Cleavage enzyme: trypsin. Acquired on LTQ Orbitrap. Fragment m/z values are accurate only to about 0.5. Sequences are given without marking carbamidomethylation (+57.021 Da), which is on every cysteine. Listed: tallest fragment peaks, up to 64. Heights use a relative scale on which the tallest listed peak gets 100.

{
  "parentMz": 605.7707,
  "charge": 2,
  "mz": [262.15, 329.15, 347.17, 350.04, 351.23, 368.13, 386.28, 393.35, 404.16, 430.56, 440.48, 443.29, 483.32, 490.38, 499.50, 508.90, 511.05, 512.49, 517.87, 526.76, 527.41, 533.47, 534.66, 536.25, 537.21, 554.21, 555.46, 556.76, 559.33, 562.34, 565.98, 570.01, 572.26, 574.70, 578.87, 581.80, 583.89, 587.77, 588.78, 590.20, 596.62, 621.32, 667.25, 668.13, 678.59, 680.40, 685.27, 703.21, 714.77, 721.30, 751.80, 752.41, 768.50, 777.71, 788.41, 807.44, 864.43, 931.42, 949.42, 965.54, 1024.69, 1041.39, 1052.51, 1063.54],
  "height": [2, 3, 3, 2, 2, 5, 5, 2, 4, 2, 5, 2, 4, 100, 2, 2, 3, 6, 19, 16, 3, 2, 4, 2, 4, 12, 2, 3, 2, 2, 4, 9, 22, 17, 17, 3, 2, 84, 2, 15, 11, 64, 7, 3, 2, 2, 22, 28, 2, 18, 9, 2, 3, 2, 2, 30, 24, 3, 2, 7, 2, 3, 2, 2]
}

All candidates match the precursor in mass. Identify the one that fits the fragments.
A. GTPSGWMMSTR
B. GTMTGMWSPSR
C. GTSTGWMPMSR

Candidate C.

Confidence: secure, 99%
Fragment annotation: 262.15 -> y(2), 329.15 -> b(4)-H2O, 347.17 -> b(4), 386.28 -> b(5)-H2O, 483.32 -> y(8)(2+), 490.38 -> y(4), 517.87 -> y(9)-H2O(2+), 526.76 -> y(9)(2+), 562.34 -> a(6), 572.26 -> b(6)-H2O, 590.20 -> b(6), 596.62 -> p-H2O(2+), 621.32 -> y(5), 721.30 -> b(7), 807.44 -> y(6), 864.43 -> y(7), 931.42 -> b(9)-H2O, 949.42 -> b(9), 965.54 -> y(8)